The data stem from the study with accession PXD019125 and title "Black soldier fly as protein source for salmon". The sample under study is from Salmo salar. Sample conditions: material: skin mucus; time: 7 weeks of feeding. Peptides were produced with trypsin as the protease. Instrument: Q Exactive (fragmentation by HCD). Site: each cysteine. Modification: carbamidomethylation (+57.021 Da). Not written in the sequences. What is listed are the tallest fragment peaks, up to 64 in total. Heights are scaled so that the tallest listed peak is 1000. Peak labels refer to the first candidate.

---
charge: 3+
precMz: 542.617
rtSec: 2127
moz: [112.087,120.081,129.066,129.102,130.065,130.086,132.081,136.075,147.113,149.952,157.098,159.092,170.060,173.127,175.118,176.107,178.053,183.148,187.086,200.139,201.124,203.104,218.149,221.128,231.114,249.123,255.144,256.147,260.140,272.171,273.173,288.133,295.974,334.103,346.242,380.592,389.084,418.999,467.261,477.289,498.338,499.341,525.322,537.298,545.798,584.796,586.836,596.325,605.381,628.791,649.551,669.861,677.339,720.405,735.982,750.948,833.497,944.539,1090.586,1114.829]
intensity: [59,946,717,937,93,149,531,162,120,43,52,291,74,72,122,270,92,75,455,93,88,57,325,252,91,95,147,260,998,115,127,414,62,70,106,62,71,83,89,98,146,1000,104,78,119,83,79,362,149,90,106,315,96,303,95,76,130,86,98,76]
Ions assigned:
260.140,a2
120.081,imm. F
129.102,y1-H2O
288.133,b2
596.325,y10++
218.149,y2
669.861,y11++
720.405,y6
159.092,imm. W
221.128,int(FT-CO)
605.381,y5
130.086,y1-NH3
833.497,y7
147.113,y1
545.798,y9++
346.242,y3
1090.586,y9
477.289,y4
249.123,int(FT)
200.139,y2-H2O
231.114,int(FT-H2O)
201.124,y2-NH3
944.539,y8-NH3
Peptide candidates:
#1 TWFTEQLDKMKAK | 0.99
Calculated monoisotopic mass: 1624.8283 Da; Cleavages seen: 10 of 12; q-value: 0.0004; Neutral mass: 1624.829 Da